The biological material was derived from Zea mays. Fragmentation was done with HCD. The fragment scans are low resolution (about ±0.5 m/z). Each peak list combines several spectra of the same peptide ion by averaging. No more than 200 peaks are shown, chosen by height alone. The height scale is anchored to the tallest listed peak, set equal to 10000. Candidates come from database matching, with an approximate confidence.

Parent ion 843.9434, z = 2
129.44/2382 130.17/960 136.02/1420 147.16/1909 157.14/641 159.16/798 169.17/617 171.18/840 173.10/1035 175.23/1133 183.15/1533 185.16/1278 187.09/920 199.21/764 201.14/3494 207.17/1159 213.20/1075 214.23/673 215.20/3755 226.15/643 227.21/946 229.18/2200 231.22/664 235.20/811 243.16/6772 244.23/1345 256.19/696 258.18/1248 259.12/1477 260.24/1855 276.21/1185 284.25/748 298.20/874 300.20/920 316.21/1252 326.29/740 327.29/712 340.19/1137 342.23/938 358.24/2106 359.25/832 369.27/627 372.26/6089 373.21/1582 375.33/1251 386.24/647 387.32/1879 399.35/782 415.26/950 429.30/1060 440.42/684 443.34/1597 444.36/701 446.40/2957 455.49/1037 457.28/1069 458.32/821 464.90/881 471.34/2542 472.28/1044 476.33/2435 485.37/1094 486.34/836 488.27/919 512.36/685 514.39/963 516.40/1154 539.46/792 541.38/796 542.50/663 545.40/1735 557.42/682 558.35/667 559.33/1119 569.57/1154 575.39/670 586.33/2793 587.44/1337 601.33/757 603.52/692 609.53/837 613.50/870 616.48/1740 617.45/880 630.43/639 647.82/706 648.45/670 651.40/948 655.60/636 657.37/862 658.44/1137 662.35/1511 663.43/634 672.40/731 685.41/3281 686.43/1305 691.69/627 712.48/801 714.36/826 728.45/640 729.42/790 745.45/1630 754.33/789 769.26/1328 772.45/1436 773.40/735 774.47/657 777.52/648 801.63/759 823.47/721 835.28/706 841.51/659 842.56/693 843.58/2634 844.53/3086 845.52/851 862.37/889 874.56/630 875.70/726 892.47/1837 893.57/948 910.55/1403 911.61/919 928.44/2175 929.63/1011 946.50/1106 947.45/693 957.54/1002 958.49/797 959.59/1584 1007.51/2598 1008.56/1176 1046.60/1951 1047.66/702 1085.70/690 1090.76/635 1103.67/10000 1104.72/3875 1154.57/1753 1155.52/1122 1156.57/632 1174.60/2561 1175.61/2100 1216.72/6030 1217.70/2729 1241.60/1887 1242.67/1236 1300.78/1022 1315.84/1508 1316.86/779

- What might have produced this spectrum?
    LEEVLGSDVEAVADLK, 99%

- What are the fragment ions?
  {"130.17": "y1-NH3", "147.16": "y1", "215.20": "a2", "243.16": "b2", "260.24": "y2", "358.24": "y3-NH3", "372.26": "b3", "373.21": "b3+i", "375.33": "y3", "429.30": "y4-NH3", "443.34": "a4", "446.40": "y4", "471.34": "b4", "472.28": "b4+i", "545.40": "y5", "613.50": "a6", "616.48": "y6", "617.45": "y6+i", "658.44": "y13(2+)", "745.45": "y7", "959.59": "y9", "1046.60": "y10", "1047.66": "y10+i", "1085.70": "y11-H2O", "1103.67": "y11", "1104.72": "y11+i", "1216.72": "y12", "1217.70": "y12+i", "1241.60": "b12", "1242.67": "b12+i", "1315.84": "y13", "1316.86": "y13+i"}

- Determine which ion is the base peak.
  It is y11 at m/z 1103.67: the last 11 residues (GSDVEAVADLK), charge 1+.

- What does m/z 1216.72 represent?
  The peak at m/z 1216.72 is y12: the last 12 residues (LGSDVEAVADLK), charge 1+.